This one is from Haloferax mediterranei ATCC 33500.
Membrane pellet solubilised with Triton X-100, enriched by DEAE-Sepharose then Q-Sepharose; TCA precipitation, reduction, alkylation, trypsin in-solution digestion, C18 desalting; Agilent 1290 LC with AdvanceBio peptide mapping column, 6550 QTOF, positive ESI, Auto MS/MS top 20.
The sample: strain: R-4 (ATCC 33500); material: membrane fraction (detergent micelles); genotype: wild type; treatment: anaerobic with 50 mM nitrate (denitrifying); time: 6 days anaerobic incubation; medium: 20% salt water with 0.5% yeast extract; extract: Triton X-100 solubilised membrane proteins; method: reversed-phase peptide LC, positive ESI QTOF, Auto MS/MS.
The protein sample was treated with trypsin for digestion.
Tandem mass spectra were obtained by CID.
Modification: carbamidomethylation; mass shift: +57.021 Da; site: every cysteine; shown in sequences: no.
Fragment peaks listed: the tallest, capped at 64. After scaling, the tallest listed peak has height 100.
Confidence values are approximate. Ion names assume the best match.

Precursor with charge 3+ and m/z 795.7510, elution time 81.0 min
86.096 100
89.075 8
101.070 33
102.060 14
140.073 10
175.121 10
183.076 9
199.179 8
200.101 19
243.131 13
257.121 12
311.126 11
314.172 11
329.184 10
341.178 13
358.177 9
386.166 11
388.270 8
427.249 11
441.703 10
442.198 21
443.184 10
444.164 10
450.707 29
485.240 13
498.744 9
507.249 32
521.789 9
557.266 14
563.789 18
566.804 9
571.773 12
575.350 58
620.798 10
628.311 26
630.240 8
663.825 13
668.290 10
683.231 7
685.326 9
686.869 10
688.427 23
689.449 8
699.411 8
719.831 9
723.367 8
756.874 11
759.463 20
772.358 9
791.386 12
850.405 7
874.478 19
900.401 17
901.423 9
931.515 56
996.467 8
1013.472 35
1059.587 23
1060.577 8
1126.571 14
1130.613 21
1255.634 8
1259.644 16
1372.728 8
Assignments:
175.121 → y1+ +R
575.350 → y5+
688.427 → y6+ +I
759.463 → y7+ +A
874.478 → y8+ +D
931.515 → y9+ +G
1059.587 → y10+ +Q
1130.613 → y11+ +A
1259.644 → y12+ +E
1372.728 → y13+ +L
686.869 → y13++
200.101 → b2+ +AQ
257.121 → b3+ +G
386.166 → b4+ +E
557.266 → b5+ +K[Carbamyl]
685.326 → b6+ +Q
772.358 → b7+ +S
900.401 → b8+ +Q
450.707 → b8++
1013.472 → b9+ +I
507.249 → b9++
1126.571 → b10+ +L
563.789 → b10++
1255.634 → b11+ +E
628.311 → b11++
663.825 → b12++ +A
183.076 → b2-NH3+
668.290 → b6-NH3+
441.703 → b8-H2O++
442.198 → b8-NH3++
996.467 → b9-NH3+
498.744 → b9-NH3++
243.131 → internal LE
427.249 → internal ILEA
86.096 → imm. L/I
101.070 → imm. Q
Best candidate: AQGEK[Carbamyl]QSQILEAQGDAISTVLR [65%] or other [35%]
Precursor neutral mass: 2384.231 Da